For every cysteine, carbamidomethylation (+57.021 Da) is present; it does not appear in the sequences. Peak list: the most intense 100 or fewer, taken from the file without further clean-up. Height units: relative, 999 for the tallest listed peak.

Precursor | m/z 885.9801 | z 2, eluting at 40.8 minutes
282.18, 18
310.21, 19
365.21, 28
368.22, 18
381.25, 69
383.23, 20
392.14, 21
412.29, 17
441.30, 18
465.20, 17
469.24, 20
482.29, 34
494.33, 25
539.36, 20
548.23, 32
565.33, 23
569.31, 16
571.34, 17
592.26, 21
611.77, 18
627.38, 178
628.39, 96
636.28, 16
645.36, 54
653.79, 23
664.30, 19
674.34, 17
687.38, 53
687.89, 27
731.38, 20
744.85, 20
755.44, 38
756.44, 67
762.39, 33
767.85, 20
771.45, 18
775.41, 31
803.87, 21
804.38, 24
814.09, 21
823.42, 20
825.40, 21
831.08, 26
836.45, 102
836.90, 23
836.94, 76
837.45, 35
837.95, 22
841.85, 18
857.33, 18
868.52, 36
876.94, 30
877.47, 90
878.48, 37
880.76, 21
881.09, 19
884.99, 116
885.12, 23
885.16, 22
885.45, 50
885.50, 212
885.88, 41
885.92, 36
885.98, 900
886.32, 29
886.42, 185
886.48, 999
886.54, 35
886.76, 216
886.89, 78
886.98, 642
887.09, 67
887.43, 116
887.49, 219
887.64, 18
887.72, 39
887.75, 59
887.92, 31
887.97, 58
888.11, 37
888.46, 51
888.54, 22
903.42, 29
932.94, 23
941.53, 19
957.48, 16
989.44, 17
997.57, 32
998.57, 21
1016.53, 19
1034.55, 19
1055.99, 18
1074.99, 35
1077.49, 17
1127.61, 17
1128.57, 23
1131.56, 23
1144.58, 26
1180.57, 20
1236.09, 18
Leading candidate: VPIATYEELQPLIER (0.99)
Elemental formula: C81H131N19O25; Theoretical neutral mass: 1769.9564 Da; Error: -6.0 ppm; Share of listed intensity explained: 45%; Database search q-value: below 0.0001; Precursor neutral mass: 1769.946 Da; Stretches of unproven order: P2-I3, P11-R15
Peak labels:
- internal PIA, 282.18
- b3+, 310.21
- b4+, 381.25
- internal PIAT, 383.23
- internal ATYE, 465.20
- b5+, 482.29
- y5+, 627.38
- y5+ M+1, 628.39
- b6+, 645.36
- y12++, 731.38
- y6+, 755.44
- y14++, 836.45
- y14++ M+1, 836.94
- y14++ M+2, 837.45
- y14++ M+3, 837.95
- y7+, 868.52
- precursor-NH3++, 877.47
- precursor++, 885.98
- precursor++ M+1, 886.48
- y8+, 997.57
- y8+ M+1, 998.57
- b9+, 1016.53
- b10+, 1144.58

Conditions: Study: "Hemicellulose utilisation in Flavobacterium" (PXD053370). The sample comes from Flavobacterium sp. F52. Conditions of this sample: material: whole cells; medium: minimal A medium with glucose. Protein cleavage by trypsin. Recorded on Orbitrap Fusion.